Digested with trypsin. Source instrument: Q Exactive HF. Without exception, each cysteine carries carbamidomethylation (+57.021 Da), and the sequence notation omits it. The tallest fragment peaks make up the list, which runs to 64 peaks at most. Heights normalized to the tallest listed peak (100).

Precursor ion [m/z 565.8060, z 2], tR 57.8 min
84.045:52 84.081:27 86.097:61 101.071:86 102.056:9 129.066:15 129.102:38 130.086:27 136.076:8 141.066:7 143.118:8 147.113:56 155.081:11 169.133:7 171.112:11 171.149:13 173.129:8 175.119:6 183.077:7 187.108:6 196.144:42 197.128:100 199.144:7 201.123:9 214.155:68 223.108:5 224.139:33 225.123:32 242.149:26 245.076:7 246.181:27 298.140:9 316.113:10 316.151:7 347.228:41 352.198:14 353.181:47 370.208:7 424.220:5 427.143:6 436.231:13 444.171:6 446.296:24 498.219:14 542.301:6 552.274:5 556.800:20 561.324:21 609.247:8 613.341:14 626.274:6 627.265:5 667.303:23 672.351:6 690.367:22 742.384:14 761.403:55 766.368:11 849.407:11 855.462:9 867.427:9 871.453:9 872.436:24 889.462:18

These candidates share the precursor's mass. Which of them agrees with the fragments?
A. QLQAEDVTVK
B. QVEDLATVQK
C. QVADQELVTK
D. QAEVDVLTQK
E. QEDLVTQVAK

The peptide is QLQAEDVTVK (A).

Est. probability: 99%
Peak identities: 84.045 = imm. E-18, 84.081 = imm. K-17, 86.097 = imm. L/I, 101.071 = a1, 102.056 = imm. E, 129.102 = y1-18, 130.086 = y1-17, 147.113 = y1, 173.129 = internal VT-28, 201.123 = internal VT, 214.155 = a2, 224.139 = b2-18, 225.123 = b2-17, 242.149 = b2, 245.076 = internal ED, 246.181 = y2, 298.140 = internal DVT-18, 316.113 = internal AED, 316.151 = internal DVT, 347.228 = y3, 352.198 = b3-18, 353.181 = b3-17, 370.208 = b3, 424.220 = b4-17, 436.231 = y8-18^2+, 444.171 = internal QAED, 446.296 = y4, 552.274 = b5-18, 556.800 = parent-18^2+, 561.324 = y5, 667.303 = b6-18, 672.351 = y6-18, 690.367 = y6, 761.403 = y7, 766.368 = b7-18, 867.427 = b8-18, 871.453 = y8-18, 872.436 = y8-17, 889.462 = y8